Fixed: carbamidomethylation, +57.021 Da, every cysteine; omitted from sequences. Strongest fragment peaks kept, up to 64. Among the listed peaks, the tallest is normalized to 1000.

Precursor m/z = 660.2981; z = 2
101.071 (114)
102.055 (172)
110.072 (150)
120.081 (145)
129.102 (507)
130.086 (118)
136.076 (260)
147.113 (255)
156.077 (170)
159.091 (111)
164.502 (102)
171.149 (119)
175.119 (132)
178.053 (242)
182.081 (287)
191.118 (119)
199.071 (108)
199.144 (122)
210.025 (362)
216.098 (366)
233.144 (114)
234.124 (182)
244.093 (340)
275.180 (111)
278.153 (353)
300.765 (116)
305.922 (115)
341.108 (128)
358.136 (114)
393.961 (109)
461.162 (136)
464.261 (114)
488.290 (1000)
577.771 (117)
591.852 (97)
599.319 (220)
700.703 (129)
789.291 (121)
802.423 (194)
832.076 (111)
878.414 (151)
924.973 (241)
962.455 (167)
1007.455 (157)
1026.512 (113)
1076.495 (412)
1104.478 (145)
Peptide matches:
  NENCWQPIMK: high, 99%
Elemental formula: C56H86N16O17S2
Theoretical neutral mass: 1318.5798 Da
Explained intensity: 51%
Observed mass: 1318.582 Da
Termini: one end was not made by the enzyme
Stretches of unproven order: N1-E2, W5-Q6, P7-I8
Fragment annotation: 488.290 y4 | 129.102 y1-H2O | 1076.495 y8 | 216.098 a2 | 278.153 y2 | 244.093 b2 | 147.113 y1 | 599.319 y5-NH3 | 802.423 y6 | 102.055 imm(E) | 962.455 y7 | 461.162 NCW internal | 341.108 b3-NH3 | 130.086 y1-NH3 | 358.136 b3 | 101.071 imm(Q) | 159.091 imm(W)

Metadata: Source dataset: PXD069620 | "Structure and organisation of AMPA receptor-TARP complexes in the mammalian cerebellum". The sample is from Sus scrofa domesticus. Sample conditions: material: cerebellar synaptosome AMPA receptor complexes; treatment: GluA4 nanobody (Nb74) pull-down. Digestion enzyme: trypsin. Instrument: Q Exactive Plus; fragmentation: HCD.